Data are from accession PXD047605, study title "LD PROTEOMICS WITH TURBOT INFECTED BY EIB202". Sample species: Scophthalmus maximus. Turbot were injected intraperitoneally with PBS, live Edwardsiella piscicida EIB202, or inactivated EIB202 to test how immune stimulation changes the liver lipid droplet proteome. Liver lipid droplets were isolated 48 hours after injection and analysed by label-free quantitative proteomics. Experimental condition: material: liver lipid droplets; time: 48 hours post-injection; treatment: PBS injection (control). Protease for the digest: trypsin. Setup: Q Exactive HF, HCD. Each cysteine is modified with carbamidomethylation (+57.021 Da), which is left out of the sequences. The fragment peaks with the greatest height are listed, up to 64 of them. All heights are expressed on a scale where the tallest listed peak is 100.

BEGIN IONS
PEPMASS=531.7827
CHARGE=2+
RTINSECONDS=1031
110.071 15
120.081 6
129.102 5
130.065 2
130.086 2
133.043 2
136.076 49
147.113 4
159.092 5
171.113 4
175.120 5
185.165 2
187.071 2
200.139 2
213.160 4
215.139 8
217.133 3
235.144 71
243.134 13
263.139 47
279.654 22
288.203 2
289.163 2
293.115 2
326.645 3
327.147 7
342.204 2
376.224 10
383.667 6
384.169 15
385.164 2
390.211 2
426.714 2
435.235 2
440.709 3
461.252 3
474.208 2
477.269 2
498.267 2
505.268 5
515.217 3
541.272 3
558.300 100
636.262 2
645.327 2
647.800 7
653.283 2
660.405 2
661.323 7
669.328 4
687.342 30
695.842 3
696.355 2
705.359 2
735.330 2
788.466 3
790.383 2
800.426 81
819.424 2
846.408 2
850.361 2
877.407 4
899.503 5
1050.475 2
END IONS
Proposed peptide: YVLEPATGGR (99%)
Modified residues: none; Formula: C47H75N13O15; Theoretical neutral mass: 1061.5506 Da; Precursor mass error: +0.3 ppm; Explained intensity: 76%; Observed mass: 1061.551 Da; Order not fixed by the main ion series: none
Marked peaks: {"y6": 558.300, "y8": 800.426, "a2": 235.144, "imm(Y)": 136.076, "b2": 263.139, "y7": 687.342, "y6++": 279.654, "int LE": 243.134, "b3": 376.224, "int LE-CO": 215.139, "y1": 175.120, "y9": 899.503, "b4": 505.268, "y7-H2O": 669.328, "int VL": 213.160, "y5": 461.252, "y6-NH3": 541.272, "int VL-CO": 185.165, "int VLE": 342.204, "y3": 289.163, "a4": 477.269, "y4": 390.211}